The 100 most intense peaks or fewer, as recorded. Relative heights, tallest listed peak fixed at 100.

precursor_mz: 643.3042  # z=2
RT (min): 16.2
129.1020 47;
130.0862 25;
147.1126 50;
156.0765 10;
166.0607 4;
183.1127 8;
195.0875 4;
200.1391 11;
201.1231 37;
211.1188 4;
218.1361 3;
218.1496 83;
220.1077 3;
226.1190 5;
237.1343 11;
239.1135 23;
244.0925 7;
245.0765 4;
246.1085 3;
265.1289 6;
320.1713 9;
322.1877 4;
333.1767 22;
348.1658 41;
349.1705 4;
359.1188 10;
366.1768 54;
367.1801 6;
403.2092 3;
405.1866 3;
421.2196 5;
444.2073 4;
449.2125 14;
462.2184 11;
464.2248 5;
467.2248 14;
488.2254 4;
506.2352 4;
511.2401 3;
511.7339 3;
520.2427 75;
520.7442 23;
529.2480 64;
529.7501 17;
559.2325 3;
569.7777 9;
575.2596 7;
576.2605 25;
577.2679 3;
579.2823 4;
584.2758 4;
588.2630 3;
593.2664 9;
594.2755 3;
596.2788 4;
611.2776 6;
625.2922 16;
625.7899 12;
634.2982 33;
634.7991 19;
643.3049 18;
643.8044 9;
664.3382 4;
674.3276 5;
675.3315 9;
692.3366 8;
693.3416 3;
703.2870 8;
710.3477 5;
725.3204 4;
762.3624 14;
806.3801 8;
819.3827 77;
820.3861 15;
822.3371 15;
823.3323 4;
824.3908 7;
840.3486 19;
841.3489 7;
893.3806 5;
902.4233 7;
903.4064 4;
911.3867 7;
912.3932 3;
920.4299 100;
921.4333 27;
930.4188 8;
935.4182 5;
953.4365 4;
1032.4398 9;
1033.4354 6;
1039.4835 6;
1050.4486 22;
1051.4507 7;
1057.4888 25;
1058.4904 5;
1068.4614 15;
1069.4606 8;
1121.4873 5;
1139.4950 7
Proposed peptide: EVHTGSVNEDAK
Probability correct: 99%
Alternative assignments: nothing close
Mods: none; Share of listed intensity explained: 83%; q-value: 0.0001; Neutral mass: 1284.594 Da; Stretches of unproven order: E1-V2
Peak annotations:
129.1020,y1-H2O
130.0862,y1-NH3
147.1126,y1
200.1391,y2-H2O
201.1231,a2
211.1188,internal-HT-CO
218.1496,y2
237.1343,internal-VH
239.1135,internal-HT
244.0925,internal-NE
245.0765,internal-ED
246.1085,internal-TGS
333.1767,y3
348.1658,b3-H2O
349.1705,b3-H2O isotope
359.1188,internal-NED
366.1768,b3
367.1801,b3 isotope
444.2073,y4-H2O
449.2125,b4-H2O
462.2184,y4
467.2248,b4
506.2352,b5-H2O
520.2427,y10-H2O 2+
520.7442,y10-H2O 2+ isotope
529.2480,y10 2+
529.7501,y10 2+ isotope
559.2325,y5-NH3
569.7777,y11-H2O 2+
576.2605,y5
577.2679,y5 isotope
593.2664,b6-H2O
594.2755,b6-H2O isotope
611.2776,b6
634.2982,precursor-H2O 2+
634.7991,precursor-H2O 2+ isotope
643.3049,precursor 2+
643.8044,precursor 2+ isotope
675.3315,y6
692.3366,b7-H2O
693.3416,b7-H2O isotope
710.3477,b7
762.3624,y7
806.3801,b8-H2O
819.3827,y8
820.3861,y8 isotope
824.3908,b8
902.4233,y9-H2O
903.4064,y9-NH3
920.4299,y9
921.4333,y9 isotope
935.4182,b9-H2O
953.4365,b9
1039.4835,y10-H2O
1050.4486,b10-H2O
1051.4507,b10-H2O isotope
1057.4888,y10
1058.4904,y10 isotope
1068.4614,b10
1069.4606,b10 isotope
1121.4873,b11-H2O
1139.4950,b11

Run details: The sample material stems from Marchantia polymorpha. The protease here was trypsin. Instrument: Orbitrap Exploris 480, HCD.